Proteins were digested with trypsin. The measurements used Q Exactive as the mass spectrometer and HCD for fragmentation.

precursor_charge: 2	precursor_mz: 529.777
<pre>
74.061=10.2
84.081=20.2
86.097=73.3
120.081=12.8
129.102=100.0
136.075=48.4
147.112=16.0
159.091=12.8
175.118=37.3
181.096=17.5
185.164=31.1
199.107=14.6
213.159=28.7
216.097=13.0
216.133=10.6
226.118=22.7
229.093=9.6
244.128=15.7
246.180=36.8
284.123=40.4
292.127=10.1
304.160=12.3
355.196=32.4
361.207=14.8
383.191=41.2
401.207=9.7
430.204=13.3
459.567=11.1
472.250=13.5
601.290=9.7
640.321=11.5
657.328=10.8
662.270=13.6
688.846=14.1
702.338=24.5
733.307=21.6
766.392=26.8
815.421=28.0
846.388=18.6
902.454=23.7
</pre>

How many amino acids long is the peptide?
9 residues long.

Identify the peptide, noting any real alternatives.
  [Carbamidomethyl]-VSLTEAPER, probability 0.85

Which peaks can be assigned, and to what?
129.10 [a1] | 86.10 [imm(L/I)] | 175.12 [y1] | 815.42 [y7] | 702.34 [y6] | 902.45 [y8] | 226.12 [b2-H2O] | 244.13 [b2] | 472.25 [y4] | 304.16 [y2] | 640.32 [b6-H2O] | 216.13 [a2] | 74.06 [imm(T)] | 601.29 [y5]

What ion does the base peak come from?
For m/z 129.102, the assignment is a1: the first residue (V), charge 1+, minus CO.

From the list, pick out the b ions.
b2.

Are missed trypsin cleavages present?
The peptide contains none.

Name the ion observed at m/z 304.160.
Assignment for m/z 304.160: y2, i.e. the last 2 residues (ER), charge 1+.